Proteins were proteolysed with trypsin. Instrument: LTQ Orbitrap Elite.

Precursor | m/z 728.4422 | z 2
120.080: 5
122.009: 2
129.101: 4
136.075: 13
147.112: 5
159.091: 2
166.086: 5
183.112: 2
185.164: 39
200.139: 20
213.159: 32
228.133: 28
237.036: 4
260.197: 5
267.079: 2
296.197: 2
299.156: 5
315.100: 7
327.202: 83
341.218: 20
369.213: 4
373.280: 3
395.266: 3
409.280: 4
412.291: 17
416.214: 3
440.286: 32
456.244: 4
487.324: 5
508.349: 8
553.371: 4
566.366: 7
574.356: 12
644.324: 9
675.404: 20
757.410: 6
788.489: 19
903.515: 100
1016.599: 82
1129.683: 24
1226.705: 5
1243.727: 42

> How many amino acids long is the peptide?
Its length is 13 residues.

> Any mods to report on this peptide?
No modification to report.

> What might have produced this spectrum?
VLNLIDLTSNLIK - confident

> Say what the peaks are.
147.11: y(1), 260.20: y(2), 373.28: y(3), 487.32: y(4), 574.36: y(5), 675.40: y(6), 788.49: y(7), 903.52: y(8), 1016.60: y(9), 1129.68: y(10), 1243.73: y(11), 213.16: b(2), 327.20: b(3), 440.29: b(4), 553.37: b(5), 129.10: y(1)-H2O, 1226.71: y(11)-NH3, 185.16: a(2), 412.29: a(4), 200.14: LN-CO internal, 228.13: LN internal, 341.22: LNL internal, 416.21: LTSN internal, 456.24: NLID internal

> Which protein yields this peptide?
PCI domain-containing protein (POCTA_138.1.T0240299, A0A8S1TGR5, Paramecium octaurelia), residues 404 to 416 (shared; other genes: 6).

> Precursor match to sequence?
Theory gives m/z 728.4427; the error is then -0.7 ppm.